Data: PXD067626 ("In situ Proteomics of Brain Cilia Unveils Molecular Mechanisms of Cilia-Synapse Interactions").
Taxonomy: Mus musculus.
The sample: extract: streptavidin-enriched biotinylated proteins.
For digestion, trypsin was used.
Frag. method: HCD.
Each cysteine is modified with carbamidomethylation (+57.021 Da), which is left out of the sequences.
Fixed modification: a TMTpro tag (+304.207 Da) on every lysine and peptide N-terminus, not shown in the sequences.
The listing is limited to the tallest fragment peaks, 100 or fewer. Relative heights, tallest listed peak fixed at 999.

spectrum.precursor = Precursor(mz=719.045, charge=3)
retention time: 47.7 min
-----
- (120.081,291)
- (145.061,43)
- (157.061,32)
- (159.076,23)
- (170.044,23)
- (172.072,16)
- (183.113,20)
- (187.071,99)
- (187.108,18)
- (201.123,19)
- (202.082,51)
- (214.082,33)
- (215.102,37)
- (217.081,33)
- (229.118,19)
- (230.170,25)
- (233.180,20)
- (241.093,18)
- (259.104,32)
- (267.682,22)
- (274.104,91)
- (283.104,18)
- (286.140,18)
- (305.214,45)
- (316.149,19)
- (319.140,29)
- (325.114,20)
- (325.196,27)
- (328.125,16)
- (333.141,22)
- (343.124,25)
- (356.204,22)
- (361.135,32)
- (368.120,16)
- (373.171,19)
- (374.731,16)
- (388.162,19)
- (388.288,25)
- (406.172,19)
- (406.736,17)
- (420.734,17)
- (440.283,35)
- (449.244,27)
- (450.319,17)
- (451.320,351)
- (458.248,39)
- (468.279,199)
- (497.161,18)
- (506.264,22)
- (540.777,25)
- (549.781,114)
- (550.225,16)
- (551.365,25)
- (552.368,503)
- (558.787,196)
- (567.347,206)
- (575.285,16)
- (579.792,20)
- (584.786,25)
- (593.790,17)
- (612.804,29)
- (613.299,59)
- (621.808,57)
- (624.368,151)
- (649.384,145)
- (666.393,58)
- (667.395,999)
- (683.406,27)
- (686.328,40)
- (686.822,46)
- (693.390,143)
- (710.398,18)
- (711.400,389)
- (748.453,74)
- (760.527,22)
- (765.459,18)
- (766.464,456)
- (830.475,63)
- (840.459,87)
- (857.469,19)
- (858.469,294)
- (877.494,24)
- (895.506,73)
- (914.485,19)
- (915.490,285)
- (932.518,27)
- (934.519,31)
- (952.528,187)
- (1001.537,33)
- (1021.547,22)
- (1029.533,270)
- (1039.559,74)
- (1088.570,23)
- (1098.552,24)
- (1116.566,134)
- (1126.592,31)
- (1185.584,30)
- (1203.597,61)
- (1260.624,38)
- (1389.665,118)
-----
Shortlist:
1. YVGSFGNSSGEVDTK | 99%
Modifications: only the fixed ones | Molecular formula: C82[13C]14H149N19[15N]4O32 | Calculated monoisotopic mass: 2154.1090 Da | Explained intensity: 83% | Species: Mus musculus | Order not fixed by the main ion series: none
Matched peaks:
mz,ion
667.395,y3
552.368,y2
766.464,y4
711.400,b4
451.320,y1
858.469,b5
120.081,imm. F
915.490,b6
1029.533,b7
567.347,b2
468.279,b1
952.528,y6
624.368,b3
649.384,y3-H2O
693.390,b4-H2O
1116.566,b8
1389.665,b11
187.071,internal GE
274.104,internal SGE
840.459,b5-H2O
748.453,y4-H2O
1039.559,y7
895.506,y5
830.475,a5
1203.597,b9
202.082,internal NS
305.214,intact tag
145.061,internal GS
1260.624,b10
215.102,internal VD
440.283,a1
1001.537,a7
217.081,internal DT
361.135,internal SSGE
259.104,internal GNS
1126.592,y8
934.519,y6-H2O
1185.584,b9-H2O
319.140,internal FGN
325.196,y3-H2O++
683.406,a4
1098.552,b8-H2O
877.494,y5-H2O
1088.570,a8
159.076,internal GE-CO
267.682,y2-H2O++
1021.547,y7-H2O
373.171,internal SGEV
316.149,internal VDT
406.172,internal SFGN
229.118,internal EV
201.123,internal EV-CO
241.093,internal GNS-H2O
187.108,internal VD-CO
286.140,internal GEV
374.731,y4-H2O++
172.072,internal GN